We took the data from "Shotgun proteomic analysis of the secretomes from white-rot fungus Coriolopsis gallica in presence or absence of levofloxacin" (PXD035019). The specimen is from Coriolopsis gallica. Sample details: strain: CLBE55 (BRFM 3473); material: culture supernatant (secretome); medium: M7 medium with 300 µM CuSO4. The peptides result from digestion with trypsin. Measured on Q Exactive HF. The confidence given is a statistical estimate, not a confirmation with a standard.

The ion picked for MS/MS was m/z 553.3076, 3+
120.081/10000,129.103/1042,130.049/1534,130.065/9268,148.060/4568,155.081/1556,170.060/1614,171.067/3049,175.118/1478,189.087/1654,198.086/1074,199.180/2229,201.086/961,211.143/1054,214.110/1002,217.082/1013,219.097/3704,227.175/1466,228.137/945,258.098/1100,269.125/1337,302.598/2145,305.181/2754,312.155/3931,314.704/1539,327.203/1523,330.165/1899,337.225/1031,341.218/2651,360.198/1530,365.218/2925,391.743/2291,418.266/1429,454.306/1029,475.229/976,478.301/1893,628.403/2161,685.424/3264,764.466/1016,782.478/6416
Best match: DTILAGGTFPGPLITGK - probable
Mods: none
Mass error: -4.6 ppm
Intensity explained: 55%
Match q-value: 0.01
Measured neutral mass: 1656.901 Da
Order not fixed by the main ion series: D1-T2, L4-F9, P12-L13, T15-K17
Assignments:
mz,ion
305.181,y3
418.266,y4
628.403,y6
314.704,y6^2+
685.424,y7
782.478,y8
391.743,y8^2+
217.082,b2
330.165,b3
129.103,y1-H2O
764.466,y8-H2O
312.155,b3-H2O
189.087,a2
155.081,int(PG)
199.180,int(IL-CO)
211.143,int(PL)
227.175,int(IL)
365.218,int(PGPL)
478.301,int(PGPLI)
120.081,imm F